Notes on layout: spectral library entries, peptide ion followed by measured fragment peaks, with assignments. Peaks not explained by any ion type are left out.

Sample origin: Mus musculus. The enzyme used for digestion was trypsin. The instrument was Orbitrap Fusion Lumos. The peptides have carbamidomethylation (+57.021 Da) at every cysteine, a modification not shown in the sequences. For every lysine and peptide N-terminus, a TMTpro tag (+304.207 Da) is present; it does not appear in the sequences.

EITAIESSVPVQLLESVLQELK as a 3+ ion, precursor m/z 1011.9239
[
169.133  0.15 internal VP-CO;
197.128  0.17 internal VP;
214.154  0.10 internal QL-CO;
242.149  0.10 internal QL;
243.133  0.07 internal IE;
305.214  0.11 tag ion;
325.186  0.72 internal PVQ;
355.233  0.07 internal QLL;
434.256  0.22 b1;
438.270  0.33 internal PVQL;
451.319  0.75 y1;
547.340  0.21 b2;
551.354  0.07 internal PVQLL;
564.403  0.42 y2;
630.377  0.08 b3-H2O;
648.387  0.25 b3;
680.395  0.07 internal PVQLLE;
693.445  0.29 y3;
701.414  0.24 b4-H2O;
719.424  1.00 b4;
804.478  0.11 y4-NH3;
821.503  0.24 y4;
832.508  0.84 b5;
934.587  0.31 y5;
961.550  0.57 b6;
1030.573  0.07 b7-H2O;
1048.582  0.26 b7;
1117.603  0.67 b8-H2O;
1120.687  0.12 y7;
1135.613  0.25 b8;
1216.671  0.83 b9-H2O;
1234.682  0.28 b9;
1671.945  0.09 b13
]
Match confidence: 99%

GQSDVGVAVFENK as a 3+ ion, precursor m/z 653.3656
[
120.080  0.33 imm. F;
305.214  0.30 tag ion;
451.319  0.54 y1;
490.293  0.09 b2;
548.334  0.07 y2-NH3;
565.362  0.32 y2;
692.352  0.57 b4;
694.404  0.18 y3;
791.420  0.16 b5;
841.472  0.22 y4;
848.441  1.00 b6;
940.539  0.10 y5;
947.509  0.16 b7;
1018.546  0.18 b8
]
Match confidence: 99%

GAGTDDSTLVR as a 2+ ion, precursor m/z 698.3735
[
158.092  0.12 y1-NH3;
175.119  0.64 y1;
257.160  0.14 y2-NH3;
274.187  0.07 y2;
305.214  0.08 tag ion;
362.235  0.12 b1;
370.245  0.05 y3-NH3;
387.271  0.09 y3;
389.130  0.05 internal GTDD;
433.272  0.09 b2;
488.319  0.06 y4;
490.294  0.06 b3;
557.340  0.07 y5-H2O;
575.350  1.00 y5;
591.342  0.07 b4;
690.377  0.56 y6;
706.368  0.11 b5;
821.394  0.19 b6;
908.426  0.08 b7;
963.470  0.07 y9;
981.479  0.04 a8;
991.462  0.10 b8-H2O;
1009.473  0.08 b8
]
Match confidence: 99%

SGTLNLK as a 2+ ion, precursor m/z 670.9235
[
305.214  0.54 tag ion;
392.246  0.18 b1;
449.267  0.11 b2;
451.319  1.00 y1;
522.321  0.14 a3;
550.315  0.33 b3;
564.404  0.26 y2;
635.404  0.11 a4;
663.399  0.26 b4;
678.446  0.27 y3;
749.447  0.08 a5;
777.442  0.55 b5;
791.529  0.09 y4;
862.531  0.09 a6;
890.523  0.23 b6;
949.600  0.09 y6
]
Match confidence: 99%

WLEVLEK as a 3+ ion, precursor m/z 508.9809
[
215.139  0.05 internal LE-CO;
243.134  0.04 internal LE;
305.214  0.12 tag ion;
451.320  0.47 y1;
463.299  0.08 a1;
491.293  0.33 b1;
562.351  0.14 y2-H2O;
576.383  0.07 a2;
580.362  0.47 y2;
604.377  0.34 b2;
693.446  0.17 y3;
705.425  0.10 a3;
733.420  1.00 b3;
804.493  0.05 a4;
832.487  0.27 b4
]
Match confidence: 99%

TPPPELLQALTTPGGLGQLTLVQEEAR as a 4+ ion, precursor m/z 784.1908
[
175.119  0.09 y1;
212.102  0.15 internal PGG;
242.149  0.08 internal LQ;
246.155  0.12 y2;
305.214  0.07 tag ion;
313.186  0.06 internal LQA;
325.187  0.09 internal PGGL;
375.198  0.07 y3;
406.261  0.53 b1;
421.208  0.17 internal PPPE;
503.314  0.10 b2;
504.240  0.09 y4;
510.266  0.14 internal PGGLGQ;
534.291  0.14 internal PPPEL;
600.367  0.18 b3;
632.299  0.26 y5;
647.374  0.08 internal PPPELL;
697.419  0.08 b4;
731.367  0.43 y6;
826.461  0.92 b5;
844.452  0.33 y7;
939.545  1.00 b6;
945.497  0.62 y8;
1052.629  0.31 b7;
1058.581  0.32 y9;
1186.639  0.10 y10;
1243.661  0.30 y11;
1251.724  0.28 b9;
1470.785  0.10 y14;
1567.838  0.39 y15
]
Match confidence: 99%